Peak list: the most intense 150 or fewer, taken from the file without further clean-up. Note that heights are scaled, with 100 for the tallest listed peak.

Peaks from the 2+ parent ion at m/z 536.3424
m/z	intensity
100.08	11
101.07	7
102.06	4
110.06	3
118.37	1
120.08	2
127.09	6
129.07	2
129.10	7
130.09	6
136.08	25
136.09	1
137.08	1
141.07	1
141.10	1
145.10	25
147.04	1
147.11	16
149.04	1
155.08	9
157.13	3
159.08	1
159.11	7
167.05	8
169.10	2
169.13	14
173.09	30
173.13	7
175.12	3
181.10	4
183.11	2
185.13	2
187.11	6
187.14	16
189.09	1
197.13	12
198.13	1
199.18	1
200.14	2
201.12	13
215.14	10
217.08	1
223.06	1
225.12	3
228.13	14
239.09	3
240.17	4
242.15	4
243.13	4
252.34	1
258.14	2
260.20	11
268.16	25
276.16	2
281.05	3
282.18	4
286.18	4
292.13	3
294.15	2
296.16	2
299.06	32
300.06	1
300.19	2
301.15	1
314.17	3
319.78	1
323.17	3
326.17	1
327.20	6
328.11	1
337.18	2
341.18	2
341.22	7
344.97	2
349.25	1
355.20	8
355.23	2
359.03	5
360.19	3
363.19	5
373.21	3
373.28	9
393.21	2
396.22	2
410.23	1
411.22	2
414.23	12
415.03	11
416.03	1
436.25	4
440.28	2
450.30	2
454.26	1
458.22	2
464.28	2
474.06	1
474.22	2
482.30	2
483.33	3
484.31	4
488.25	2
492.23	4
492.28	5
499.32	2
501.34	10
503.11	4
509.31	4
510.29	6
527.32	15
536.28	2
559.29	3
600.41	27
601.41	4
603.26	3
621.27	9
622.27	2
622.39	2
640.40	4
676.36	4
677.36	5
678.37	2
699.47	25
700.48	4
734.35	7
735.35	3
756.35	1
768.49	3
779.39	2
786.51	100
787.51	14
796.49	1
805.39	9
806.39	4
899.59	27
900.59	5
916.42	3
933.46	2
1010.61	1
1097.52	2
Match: ATISVVQILK
ID confidence: 99%
Formula: C49H90N12O14
Calculated mass: 1070.6699 Da
Backbone bonds with an ion: 8 of 9
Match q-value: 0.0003
Marked peaks: imm Q at 101.07, y_1-H2O at 129.10, y_1-NH3 at 130.09, a_2 at 145.10, y_1 at 147.11, b_2-H2O at 155.08, int(SV-CO) at 159.11, int(SV-H2O) at 169.10, b_2 at 173.09, int(IS-CO) at 173.13, int(IS-H2O) at 183.11, int(SV) at 187.11, int(TI-CO) at 187.14, int(TI-H2O) at 197.13, int(TI-H2O) iso1 at 198.13, int(VQ-CO) at 200.14, int(IS) at 201.12, int(TI) at 215.14, int(VQ) at 228.13, int(QI) at 242.15, y_2 at 260.20, b_3-H2O at 268.16, int(ISV-H2O) at 282.18, b_3 at 286.18, int(ISV) at 300.19, int(VVQ) at 327.20, int(VQI) at 341.22, b_4-H2O at 355.20, int(QIL) at 355.23, b_4 at 373.21, y_3 at 373.28, int(SVVQ) at 414.23, int(VVQI) at 440.28, y_8(2+) at 450.30, y_4-H2O at 483.33, y_4-NH3 at 484.31, y_4 at 501.34, y_5 at 600.41, y_5 iso1 at 601.41, y_6 at 699.47, y_6 iso1 at 700.48, y_7-H2O at 768.49, y_7 at 786.51, y_7 iso1 at 787.51, y_8 at 899.59, y_8 iso1 at 900.59

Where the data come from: The sample under study is from Marchantia polymorpha. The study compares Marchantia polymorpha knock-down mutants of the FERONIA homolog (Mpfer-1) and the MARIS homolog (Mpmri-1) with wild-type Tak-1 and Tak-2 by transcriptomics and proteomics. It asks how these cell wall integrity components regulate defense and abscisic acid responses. Enzyme: trypsin. Setup: Q Exactive Plus, HCD.